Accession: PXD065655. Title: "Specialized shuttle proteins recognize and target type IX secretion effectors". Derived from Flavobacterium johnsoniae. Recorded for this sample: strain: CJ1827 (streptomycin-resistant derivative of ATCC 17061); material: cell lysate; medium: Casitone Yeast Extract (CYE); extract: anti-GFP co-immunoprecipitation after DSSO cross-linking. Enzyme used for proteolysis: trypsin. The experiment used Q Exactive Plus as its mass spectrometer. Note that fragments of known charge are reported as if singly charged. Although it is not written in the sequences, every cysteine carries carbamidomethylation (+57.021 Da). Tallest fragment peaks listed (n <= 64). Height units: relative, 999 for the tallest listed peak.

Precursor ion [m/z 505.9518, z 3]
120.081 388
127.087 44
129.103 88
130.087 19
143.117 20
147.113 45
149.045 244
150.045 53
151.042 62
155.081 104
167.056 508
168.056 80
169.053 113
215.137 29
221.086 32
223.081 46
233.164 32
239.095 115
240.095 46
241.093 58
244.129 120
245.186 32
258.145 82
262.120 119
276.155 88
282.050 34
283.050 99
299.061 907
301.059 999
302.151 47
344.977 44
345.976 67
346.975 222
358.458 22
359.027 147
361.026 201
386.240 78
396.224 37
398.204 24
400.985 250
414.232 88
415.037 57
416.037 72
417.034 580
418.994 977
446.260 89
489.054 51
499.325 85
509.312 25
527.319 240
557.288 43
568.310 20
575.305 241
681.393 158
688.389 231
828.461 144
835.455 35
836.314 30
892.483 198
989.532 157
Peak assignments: y1 +K (147.113), y2 +E (276.155), y4 +GI (446.260), y5 +E (575.305), y6 +I (688.389), y7 +F (835.455), y8 +G (892.483), y9 +P (989.532), b2 +KD (244.129), b4 +GL (414.232), b5 +I (527.319), b7 +PG (681.393), b8 +F (828.461), y1-H2O (129.103), y1-NH3 (130.087), y2-H2O (258.145), y5-H2O (557.288), b4-H2O (396.224), b5-H2O (509.312), a4 (386.240), a5 (499.325), internal PGF (302.151), imm. F (120.081)
Match: KDGLIPGFIEGIEK [secure, 99%]
Mods: none; Formula: C70H114N16O21; Error: -0.6 ppm; Cleavages seen: 10 of 13; Neutral mass: 1514.834 Da